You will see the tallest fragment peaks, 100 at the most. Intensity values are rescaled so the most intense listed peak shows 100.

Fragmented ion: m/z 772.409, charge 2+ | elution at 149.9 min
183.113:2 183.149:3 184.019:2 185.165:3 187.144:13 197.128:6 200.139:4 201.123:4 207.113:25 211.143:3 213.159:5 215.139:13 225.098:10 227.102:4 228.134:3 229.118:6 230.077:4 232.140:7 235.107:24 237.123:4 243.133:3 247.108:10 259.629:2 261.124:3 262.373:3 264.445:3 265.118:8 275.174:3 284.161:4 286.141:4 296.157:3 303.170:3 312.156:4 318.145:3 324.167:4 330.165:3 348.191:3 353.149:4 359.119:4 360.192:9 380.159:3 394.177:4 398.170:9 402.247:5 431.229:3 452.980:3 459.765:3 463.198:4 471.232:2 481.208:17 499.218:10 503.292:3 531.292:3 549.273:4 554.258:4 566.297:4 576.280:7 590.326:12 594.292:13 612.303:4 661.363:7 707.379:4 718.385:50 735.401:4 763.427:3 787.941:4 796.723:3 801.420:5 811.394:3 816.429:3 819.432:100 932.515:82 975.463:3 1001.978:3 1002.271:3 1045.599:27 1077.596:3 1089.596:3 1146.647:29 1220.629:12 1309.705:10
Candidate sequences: {"SFYTLITGASTGIGR": 0.99}
Modifications: none
Theoretical neutral mass: 1542.8042 Da
Backbone bonds with an ion: 11 of 14
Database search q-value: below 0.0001
Neutral mass: 1542.803 Da
Order not fixed by the main ion series: S1-F2, G12-I13, G14-R15
Peak assignments: internal TL-CO = 187.144; internal TL-H2O = 197.128; a2 = 207.113; internal TL = 215.139; internal GIG = 228.134; y2 = 232.140; b2 = 235.107; internal YT-CO = 237.123; internal YT-H2O = 247.108; internal YT = 265.118; b3-H2O = 380.159; b3 = 398.170; y4 = 402.247; b4-H2O = 481.208; b4 = 499.218; y5 = 503.292; y6 = 590.326; b5-H2O = 594.292; b5 = 612.303; y7 = 661.363; b6-H2O = 707.379; y8 = 718.385; y9-H2O = 801.420; y9 = 819.432; y10 = 932.515; y11 = 1045.599; y12 = 1146.647; y13 = 1309.705

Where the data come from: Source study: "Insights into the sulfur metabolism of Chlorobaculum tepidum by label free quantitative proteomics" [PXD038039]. The sample under study is from Chlorobaculum tepidum TLS. Sample conditions: material: whole cell lysate; time: 40 hours post incubation. The proteins had been digested by trypsin. The technique used to fragment the peptides was HCD.